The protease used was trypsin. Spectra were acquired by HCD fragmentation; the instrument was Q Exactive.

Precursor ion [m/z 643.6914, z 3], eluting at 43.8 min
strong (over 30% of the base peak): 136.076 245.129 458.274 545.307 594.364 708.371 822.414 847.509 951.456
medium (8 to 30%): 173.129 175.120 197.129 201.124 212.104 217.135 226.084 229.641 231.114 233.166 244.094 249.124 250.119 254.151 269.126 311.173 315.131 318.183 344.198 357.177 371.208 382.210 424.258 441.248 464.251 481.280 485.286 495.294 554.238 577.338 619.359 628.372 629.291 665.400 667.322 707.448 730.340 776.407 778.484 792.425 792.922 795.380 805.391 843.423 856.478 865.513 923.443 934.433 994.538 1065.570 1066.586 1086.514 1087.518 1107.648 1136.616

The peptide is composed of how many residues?
Peptide length = 18 residues.

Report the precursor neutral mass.
Neutral mass: 1928.052 Da; formula: (m/z − 1.00728) × 3.

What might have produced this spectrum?
LPNGLVIASLENYSPVSR (prob. 99%)

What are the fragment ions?
immonium Y 136.076
int SL-28 173.129
y1 175.120
int PV 197.129
int SL 201.124
int PN 212.104
int EN-18 226.084
y4^2+ 229.641
int EN 244.094
int PNG 269.126
y3-17 344.198
int LEN 357.177
b4 382.210
y4-17 441.248
y4 458.274
int PNGLV 481.280
b5 495.294
y5 545.307
b6-17 577.338
b6 594.364
b7 707.448
y6 708.371
b8 778.484
y7-17 805.391
y7 822.414
b9-18 847.509
b9 865.513
y8-17 934.433
y8 951.456
b11 1107.648

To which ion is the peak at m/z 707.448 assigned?
m/z 707.448: b7, the first 7 residues (LPNGLVI), charge 1+.